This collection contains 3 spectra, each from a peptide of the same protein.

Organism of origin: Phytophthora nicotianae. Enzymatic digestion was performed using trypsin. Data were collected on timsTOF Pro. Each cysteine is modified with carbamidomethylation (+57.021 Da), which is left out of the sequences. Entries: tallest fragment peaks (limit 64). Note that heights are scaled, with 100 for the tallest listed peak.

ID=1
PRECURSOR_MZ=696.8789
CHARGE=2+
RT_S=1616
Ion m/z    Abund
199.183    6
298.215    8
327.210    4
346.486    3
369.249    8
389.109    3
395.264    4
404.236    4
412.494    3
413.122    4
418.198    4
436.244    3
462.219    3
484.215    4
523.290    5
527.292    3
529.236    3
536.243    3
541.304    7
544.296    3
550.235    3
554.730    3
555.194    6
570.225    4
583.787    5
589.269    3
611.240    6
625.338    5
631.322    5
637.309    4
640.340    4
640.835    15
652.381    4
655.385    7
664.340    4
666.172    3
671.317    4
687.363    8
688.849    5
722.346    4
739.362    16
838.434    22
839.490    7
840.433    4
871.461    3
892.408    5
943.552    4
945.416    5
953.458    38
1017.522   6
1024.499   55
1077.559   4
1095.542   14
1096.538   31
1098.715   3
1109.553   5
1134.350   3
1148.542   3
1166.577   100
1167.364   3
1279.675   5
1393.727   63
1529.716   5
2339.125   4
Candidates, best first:
- IIAAADVDTTFAGK (prob. 99%)
Fragment annotation:
y5	523.290
y7	739.362
y8	838.434
y9	953.458
y10	1024.499
y11	1095.542
y12	1166.577
y12 2+	583.787
y13	1279.675
y13 2+	640.340
b3	298.215
b4	369.249
y7-NH3	722.346
y12-H2O	1148.542
y13-H2O 2+	631.322
a2	199.183

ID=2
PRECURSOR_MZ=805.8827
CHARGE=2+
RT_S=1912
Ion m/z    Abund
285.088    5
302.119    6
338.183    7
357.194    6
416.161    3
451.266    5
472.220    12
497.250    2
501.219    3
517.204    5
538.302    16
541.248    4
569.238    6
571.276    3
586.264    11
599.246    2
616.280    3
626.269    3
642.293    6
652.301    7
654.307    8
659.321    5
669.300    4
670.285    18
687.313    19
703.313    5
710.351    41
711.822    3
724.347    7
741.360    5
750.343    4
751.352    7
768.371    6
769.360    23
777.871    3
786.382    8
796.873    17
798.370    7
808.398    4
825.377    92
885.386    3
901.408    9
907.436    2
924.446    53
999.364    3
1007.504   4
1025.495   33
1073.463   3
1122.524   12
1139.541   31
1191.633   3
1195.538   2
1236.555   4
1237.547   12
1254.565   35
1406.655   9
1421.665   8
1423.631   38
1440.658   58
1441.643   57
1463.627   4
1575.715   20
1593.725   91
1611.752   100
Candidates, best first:
- GLWDNTVDGDSLYR (prob. 99%)
Fragment annotation:
y2	338.183
y3	451.266
y4	538.302
y6	710.351
y7	825.377
y8	924.446
y9	1025.495
y10	1139.541
y11	1254.565
y12	1440.658
b3	357.194
b4	472.220
b5	586.264
b6	687.313
b7	786.382
b8	901.408
b10	1073.463
y11-H2O	1236.555
y11-NH3	1237.547
y12-NH3	1423.631
y12-H2O 2+	711.822
b5-NH3	569.238
b6-H2O	669.300
b6-NH3	670.285
b7-H2O	768.371
b7-NH3	769.360
a6	659.321
precursor-H2O 2+	796.873
int WDN	416.161
int WDNT	517.204

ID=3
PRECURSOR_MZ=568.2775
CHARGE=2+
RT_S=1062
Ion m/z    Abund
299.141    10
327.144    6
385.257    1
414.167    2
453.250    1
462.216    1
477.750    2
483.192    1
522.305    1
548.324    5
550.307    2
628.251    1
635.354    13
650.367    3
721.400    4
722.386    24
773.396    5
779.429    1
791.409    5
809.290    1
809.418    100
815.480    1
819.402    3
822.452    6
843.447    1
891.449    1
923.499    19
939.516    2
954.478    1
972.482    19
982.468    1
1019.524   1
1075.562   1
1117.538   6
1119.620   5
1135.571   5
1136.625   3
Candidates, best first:
- YYSSSYLPR (prob. 99%)
Fragment annotation:
y3	385.257
y4	548.324
y5	635.354
y6	722.386
y7	809.418
y8	972.482
b3	414.167
y7-H2O	791.409
y8-H2O	954.478
b4-H2O	483.192
a2	299.141

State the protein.
Uncharacterized protein (AM588_10001243, W2KKM9).

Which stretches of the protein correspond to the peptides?
IIAAADVDTTFAGK (26-39), GLWDNTVDGDSLYR (167-180), YYSSSYLPR (386-394).

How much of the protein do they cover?
Sequence coverage is 7% (37 of 542 residues).